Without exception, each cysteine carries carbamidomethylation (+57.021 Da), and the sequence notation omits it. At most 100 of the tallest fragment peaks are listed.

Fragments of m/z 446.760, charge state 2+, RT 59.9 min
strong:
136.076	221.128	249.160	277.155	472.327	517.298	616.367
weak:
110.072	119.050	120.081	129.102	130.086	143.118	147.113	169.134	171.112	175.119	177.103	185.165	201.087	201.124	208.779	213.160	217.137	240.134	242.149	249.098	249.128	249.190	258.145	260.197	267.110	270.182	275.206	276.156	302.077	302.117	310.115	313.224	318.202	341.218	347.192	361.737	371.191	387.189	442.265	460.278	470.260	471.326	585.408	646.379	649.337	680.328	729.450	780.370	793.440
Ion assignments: 129.102 (y1-18), 130.086 (y1-17), 136.076 (immonium Y), 143.118 (int GL-28), 147.113 (y1), 171.112 (int GL), 185.165 (int LV-28), 201.087 (int AE), 213.160 (int LV), 242.149 (int GLA), 249.160 (a2), 258.145 (y2-18), 270.182 (int LVG), 276.156 (y2), 277.155 (b2), 341.218 (int VGLA), 347.192 (y3), 371.191 (int GLAE), 442.265 (y4-18), 460.278 (y4), 517.298 (y5), 616.367 (y6), 729.450 (y7)
Top candidate: YLVGLAEK
Estimated probability: 99%
Modified residues: none
Formula: C42H69N9O12
Calculated mass: 891.5066 Da
Matched intensity: 74%
Bond coverage: 7 of 7
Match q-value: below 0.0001
Protein: Cytosine deaminase (BSQ49_04505, A0A3Q8CK31)
Residues: 193-200
Species: Liquorilactobacillus hordei
Observed mass: 891.505 Da

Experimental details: For digestion, trypsin was used. Measured on Q Exactive HF (HCD).